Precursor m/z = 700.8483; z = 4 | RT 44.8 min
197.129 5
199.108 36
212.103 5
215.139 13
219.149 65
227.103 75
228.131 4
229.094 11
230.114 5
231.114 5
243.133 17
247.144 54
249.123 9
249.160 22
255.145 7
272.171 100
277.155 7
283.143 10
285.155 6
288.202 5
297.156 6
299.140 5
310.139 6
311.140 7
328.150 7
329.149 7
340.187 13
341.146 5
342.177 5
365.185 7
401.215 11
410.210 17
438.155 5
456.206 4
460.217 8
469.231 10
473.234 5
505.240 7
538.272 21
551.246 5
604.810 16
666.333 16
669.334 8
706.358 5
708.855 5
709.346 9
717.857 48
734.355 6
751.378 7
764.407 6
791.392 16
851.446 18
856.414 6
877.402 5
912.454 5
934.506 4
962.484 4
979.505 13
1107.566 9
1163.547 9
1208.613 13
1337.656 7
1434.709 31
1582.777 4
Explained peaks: 272.171 -> y2; 401.215 -> y3; 538.272 -> y4; 666.333 -> y5; 851.446 -> y6; 979.505 -> y7; 1107.566 -> y8; 1208.613 -> y9; 604.810 -> y9(2+); 1337.656 -> y10; 669.334 -> y10(2+); 1434.709 -> y11; 717.857 -> y11(2+); 791.392 -> y12(2+); 912.454 -> y14(2+); 247.144 -> b2; 410.210 -> b3; 751.378 -> b7; 255.145 -> y2-17; 962.484 -> y7-17; 708.855 -> y11-18(2+); 709.346 -> y11-17(2+); 734.355 -> b7-17; 219.149 -> a2; 199.108 -> internal PE-28; 212.103 -> internal NP; 215.139 -> internal EI-28; 227.103 -> internal PE; 229.094 -> internal GGN; 230.114 -> internal TQ; 243.133 -> internal EI; 249.160 -> internal YL-28; 277.155 -> internal YL; 283.143 -> internal FY-28; 310.139 -> internal PET-18; 311.140 -> internal FY; 328.150 -> internal PET; 340.187 -> internal PEI; 341.146 -> internal NPE; 342.177 -> internal LGGN; 456.206 -> internal PETQ; 469.231 -> internal PEIE
Peptide call: VFYLGGNPEIEFPETQQK(cam)QHEPR
How sure: 90%
Molecular formula: C126H186N34O39
Theoretical neutral mass: 2799.3616 Da
Error: +0.9 ppm
Precursor neutral mass: 2799.364 Da
Stretches of unproven order: V1-F2, L4-N7, P8-E9, I10-E11, P22-R23

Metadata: Cleaved with trypsin. How were the ions fragmented? By HCD.